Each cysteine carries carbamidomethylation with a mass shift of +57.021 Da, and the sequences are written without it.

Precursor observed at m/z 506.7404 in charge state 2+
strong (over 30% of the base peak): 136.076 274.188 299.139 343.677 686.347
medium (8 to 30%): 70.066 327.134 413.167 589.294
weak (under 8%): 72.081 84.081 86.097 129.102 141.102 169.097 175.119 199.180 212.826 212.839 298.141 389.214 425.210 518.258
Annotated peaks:
175.119 → y1
274.188 → y2
389.214 → y3
518.258 → y4
589.294 → y5
686.347 → y6
343.677 → y6 2+
425.210 → y7 2+
327.134 → b2
299.139 → a2
141.102 → PA-CO internal
169.097 → PA internal
298.141 → PAE internal
413.167 → PAED internal
70.066 → imm P
72.081 → imm V
136.076 → imm Y
Proposed peptide: YYPAEDVR [firm, 99%]
Error: +0.1 ppm
Bonds covered: 7 of 7
Observed mass: 1011.466 Da

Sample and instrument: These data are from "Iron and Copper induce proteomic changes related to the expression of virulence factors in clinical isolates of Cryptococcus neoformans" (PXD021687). This sample is of Cryptococcus neoformans VNI origin. The sample: strain: clinical isolate 2807 (VNI); material: cytoplasmic protein extract of yeast cells; medium: minimal medium. The protease used was trypsin. What were the spectra measured on? Q Exactive HF.